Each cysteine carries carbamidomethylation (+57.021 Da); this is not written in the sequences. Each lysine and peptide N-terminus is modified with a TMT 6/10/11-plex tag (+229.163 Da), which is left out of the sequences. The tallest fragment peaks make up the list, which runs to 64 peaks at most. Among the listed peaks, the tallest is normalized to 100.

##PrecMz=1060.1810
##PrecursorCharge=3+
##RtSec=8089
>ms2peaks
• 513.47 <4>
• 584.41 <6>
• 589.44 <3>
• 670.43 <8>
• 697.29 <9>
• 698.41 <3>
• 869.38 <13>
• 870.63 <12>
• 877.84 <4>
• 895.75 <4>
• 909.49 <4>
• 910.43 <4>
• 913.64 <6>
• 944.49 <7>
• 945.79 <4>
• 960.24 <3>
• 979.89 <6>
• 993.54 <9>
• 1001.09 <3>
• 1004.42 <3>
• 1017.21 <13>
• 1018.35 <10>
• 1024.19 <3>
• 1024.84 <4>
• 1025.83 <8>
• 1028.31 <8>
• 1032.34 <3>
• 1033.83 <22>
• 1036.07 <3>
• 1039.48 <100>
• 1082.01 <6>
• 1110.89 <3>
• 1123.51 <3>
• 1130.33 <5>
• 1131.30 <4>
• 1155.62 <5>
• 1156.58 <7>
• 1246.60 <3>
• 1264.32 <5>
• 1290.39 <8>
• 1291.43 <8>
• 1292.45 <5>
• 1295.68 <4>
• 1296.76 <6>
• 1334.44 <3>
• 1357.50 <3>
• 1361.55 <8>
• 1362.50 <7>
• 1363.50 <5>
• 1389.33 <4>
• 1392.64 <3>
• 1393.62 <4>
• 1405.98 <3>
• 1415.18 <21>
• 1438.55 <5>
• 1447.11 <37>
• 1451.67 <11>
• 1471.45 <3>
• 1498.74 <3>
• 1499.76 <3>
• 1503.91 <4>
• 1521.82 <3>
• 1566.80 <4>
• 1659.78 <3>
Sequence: GLLALGDYM(ox)NVQCHACIGGTNVGEDIR
Confidence: 0.99
Molecular formula: C130[13C]4H217N38[15N]O44S3
Precursor error: +0.1 ppm
Bonds covered: 13 of 26
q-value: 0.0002
Taxon: Homo sapiens
Order taken from the database: L2-A4, G6-D7, M9-V11, Q12-C13, G19-V22, G23-R27
Annotated peaks: b4 at 584.41, b5 at 697.29, b5 isotope at 698.41, b7 at 869.38, b14++ at 909.49, y9 at 960.24, y10 at 1017.21, y10 isotope at 1018.35, b16++ at 1024.84, b8 at 1032.34, y11 at 1130.33, y11 isotope at 1131.30, y20++ at 1155.62, y12 at 1290.39, b22++ at 1295.68, y13 at 1361.55, y13 isotope at 1362.50, b11 at 1392.64, y26++ at 1447.11, y14 at 1498.74, y14 isotope at 1499.76

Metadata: The sample originates from Homo sapiens. Experimental condition: run type: fraction series; material: hiPSC-derived pancreatic endocrine cells and adult pancreatic islets (mixed in TMT pool); extract: basic pH reversed-phase peptide fraction. Peptides were produced with trypsin as the protease. MS instrument: Orbitrap Fusion | fragmentation: CID. Fragment masses are of low resolution, good to about 0.5 m/z.